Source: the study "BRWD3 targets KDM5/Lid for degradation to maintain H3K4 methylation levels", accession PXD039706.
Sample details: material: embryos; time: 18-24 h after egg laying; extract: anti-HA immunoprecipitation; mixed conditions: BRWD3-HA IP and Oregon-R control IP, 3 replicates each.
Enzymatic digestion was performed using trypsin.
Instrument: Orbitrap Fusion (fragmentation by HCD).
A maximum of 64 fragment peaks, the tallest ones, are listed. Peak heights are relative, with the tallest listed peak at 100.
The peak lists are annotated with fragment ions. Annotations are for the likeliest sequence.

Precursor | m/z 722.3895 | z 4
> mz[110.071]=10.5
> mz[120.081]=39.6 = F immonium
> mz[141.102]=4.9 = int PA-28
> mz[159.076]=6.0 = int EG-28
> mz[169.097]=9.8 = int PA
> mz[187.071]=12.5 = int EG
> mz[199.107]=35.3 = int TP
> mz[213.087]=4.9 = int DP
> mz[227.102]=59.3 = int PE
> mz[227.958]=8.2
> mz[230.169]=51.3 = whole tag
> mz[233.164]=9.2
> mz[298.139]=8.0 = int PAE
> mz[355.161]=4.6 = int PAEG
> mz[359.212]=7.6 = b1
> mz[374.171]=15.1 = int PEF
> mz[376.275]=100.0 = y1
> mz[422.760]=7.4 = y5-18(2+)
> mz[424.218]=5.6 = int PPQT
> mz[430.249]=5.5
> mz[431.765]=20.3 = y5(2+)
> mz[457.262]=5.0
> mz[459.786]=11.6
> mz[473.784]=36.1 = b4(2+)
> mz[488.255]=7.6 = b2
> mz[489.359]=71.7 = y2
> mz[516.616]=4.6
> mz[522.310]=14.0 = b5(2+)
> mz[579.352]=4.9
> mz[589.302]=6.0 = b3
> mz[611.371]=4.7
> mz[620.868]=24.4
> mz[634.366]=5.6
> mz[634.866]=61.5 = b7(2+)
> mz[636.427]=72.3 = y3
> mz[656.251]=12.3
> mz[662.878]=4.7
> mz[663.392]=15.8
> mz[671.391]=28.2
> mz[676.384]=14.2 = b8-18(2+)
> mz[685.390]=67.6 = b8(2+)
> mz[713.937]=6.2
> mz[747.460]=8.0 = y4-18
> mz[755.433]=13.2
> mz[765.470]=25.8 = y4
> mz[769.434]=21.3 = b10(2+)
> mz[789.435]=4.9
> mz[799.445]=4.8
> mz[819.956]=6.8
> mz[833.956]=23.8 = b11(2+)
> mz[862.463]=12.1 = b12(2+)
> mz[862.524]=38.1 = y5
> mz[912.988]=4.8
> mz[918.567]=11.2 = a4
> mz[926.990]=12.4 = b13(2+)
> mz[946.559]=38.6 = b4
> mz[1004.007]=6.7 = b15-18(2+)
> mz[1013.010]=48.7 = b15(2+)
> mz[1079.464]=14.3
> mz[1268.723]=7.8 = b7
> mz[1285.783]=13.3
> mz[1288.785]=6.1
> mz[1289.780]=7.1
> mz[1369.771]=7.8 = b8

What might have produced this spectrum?
(tmt)-EETK(tmt)PPQTPAEGEGDPEFIK(tmt)
Posterior probability: 99%

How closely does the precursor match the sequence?
Since the calculated m/z is 722.3890, the error works out to +0.8 ppm.

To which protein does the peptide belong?
Troponin T, skeletal muscle (up, P19351), residues 21 to 40; number of other genes with the same peptide: 1.

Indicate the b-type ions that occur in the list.
b1, b2, b3, b4, b5, b7, b8, b10, b11, b12, b13 and b15.